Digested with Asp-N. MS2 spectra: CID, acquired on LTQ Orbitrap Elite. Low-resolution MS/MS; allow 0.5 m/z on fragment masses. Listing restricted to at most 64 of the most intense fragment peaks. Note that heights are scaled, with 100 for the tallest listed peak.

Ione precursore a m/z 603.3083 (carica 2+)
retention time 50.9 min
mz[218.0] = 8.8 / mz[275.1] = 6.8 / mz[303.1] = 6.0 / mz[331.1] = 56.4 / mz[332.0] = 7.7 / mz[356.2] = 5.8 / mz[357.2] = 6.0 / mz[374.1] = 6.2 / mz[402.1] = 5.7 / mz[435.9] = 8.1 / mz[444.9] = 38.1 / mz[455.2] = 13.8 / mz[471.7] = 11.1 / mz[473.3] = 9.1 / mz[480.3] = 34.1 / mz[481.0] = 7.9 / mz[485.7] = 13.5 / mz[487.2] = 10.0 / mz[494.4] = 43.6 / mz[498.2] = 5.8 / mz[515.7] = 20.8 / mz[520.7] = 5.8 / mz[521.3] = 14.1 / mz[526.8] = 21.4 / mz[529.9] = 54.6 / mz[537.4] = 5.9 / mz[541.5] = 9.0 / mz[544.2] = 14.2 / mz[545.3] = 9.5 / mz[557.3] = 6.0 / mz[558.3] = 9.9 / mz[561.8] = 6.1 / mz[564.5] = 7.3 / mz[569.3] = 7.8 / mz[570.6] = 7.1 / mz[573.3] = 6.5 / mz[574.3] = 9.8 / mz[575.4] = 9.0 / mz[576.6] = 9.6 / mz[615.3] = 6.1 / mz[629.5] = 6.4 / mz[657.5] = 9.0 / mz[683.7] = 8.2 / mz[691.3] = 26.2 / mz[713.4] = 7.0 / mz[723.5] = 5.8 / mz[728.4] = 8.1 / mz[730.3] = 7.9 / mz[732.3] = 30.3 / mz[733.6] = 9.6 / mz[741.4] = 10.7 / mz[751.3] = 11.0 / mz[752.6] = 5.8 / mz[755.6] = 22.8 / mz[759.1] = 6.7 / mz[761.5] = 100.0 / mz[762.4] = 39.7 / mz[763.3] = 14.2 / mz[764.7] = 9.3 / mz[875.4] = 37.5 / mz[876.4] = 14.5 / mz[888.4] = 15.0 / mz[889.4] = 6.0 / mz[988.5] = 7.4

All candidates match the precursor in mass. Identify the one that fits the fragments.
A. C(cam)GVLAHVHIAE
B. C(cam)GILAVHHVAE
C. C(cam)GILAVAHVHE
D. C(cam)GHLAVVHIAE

C(cam)GILAVHHVAE (B). Matched b and y fragment ions: 7 for A, 13 for B, 10 for C and 5 for D.

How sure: confident, 99%
Assigned peaks:
- 331.1: b3
- 529.9: b10^2
- 494.4: b9^2
- 762.4: y7
- 444.9: b8^2
- 875.4: y8
- 691.3: y6
- 888.4: b8
- 876.4: y8+i
- 763.3: y7+i
- 455.2: y4
- 751.3: b7
- 487.2: a5
- 218.0: b2
- 988.5: y9
- 303.1: a3
- 889.4: b8+i
- 498.2: b5-NH3